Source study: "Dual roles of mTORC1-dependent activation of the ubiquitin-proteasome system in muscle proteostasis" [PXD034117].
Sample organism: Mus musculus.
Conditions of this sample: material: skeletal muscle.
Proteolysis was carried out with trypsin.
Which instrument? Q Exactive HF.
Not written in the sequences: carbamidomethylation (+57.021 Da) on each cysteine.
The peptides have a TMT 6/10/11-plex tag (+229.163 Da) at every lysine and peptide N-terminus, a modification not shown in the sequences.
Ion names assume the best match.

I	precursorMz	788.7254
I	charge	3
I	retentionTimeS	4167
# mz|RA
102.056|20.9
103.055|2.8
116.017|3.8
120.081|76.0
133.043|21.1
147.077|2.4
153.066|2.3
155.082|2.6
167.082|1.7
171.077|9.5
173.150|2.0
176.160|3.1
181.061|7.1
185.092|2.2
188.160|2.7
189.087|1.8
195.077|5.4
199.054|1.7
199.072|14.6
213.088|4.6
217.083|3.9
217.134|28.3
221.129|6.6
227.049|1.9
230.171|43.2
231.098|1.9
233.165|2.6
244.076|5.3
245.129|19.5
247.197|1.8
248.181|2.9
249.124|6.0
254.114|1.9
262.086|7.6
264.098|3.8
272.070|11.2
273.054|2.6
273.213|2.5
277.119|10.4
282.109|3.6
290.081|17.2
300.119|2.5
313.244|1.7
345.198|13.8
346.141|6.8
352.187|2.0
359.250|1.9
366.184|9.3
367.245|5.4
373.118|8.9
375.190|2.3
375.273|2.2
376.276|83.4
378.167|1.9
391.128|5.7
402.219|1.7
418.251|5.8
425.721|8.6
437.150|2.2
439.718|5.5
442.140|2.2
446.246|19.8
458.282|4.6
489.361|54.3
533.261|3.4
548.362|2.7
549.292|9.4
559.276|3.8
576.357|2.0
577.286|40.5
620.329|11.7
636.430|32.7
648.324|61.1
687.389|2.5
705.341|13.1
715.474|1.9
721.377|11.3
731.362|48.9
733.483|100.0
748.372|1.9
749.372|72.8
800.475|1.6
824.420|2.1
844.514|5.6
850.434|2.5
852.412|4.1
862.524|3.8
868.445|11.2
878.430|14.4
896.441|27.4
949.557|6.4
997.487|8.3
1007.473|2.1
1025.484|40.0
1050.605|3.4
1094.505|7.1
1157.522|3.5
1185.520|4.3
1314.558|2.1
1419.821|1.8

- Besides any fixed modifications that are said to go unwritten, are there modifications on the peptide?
  No modifications to list.

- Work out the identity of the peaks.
  376.276 is y1 +K | 489.361 is y2 +I | 636.430 is y3 +F | 733.483 is y4 +P | 367.245 is y4++ | 862.524 is y5 +E | 949.557 is y6 +S | 1050.605 is y7 +T | 345.198 is b1 +D | 446.246 is b2 +T | 577.286 is b3 +M | 648.324 is b4 +A | 749.372 is b5 +T | 896.441 is b6 +F | 1025.484 is b7 +E | 1185.520 is b8 +C | 1314.558 is b9 +E | 359.250 is y1-NH3 | 715.474 is y4-H2O | 844.514 is y5-H2O | 559.276 is b3-H2O | 731.362 is b5-H2O | 878.430 is b6-H2O | 1007.473 is b7-H2O | 418.251 is a2 | 549.292 is a3 | 620.329 is a4 | 721.377 is a5 | 868.445 is a6 | 997.487 is a7 | 1157.522 is a8 | 171.077 is int. TS-H2O | 189.087 is int. TS | 199.072 is int. SE-H2O | 213.088 is int. ET-H2O | 217.083 is int. SE | 217.134 is int. PF-CO | 221.129 is int. TF-CO | 231.098 is int. ET | 245.129 is int. PF | 249.124 is int. TF | 262.086 is int. EC-CO | 272.070 is int. EC-H2O | 277.119 is int. FE | 290.081 is int. EC | 373.118 is int. CET-H2O | 378.167 is int. TFE | 391.128 is int. CET | 437.150 is int. FEC | 102.056 is imm(E) | 120.081 is imm(F) | 133.043 is imm(C(cam)) | 230.171 is tag ion

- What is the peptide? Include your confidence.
  #1 DTMATFECETSEPFIK | 99%

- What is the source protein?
  Titin (Ttn, A2ASS6), residues 2195 to 2210.

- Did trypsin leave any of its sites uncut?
  No missed cleavages.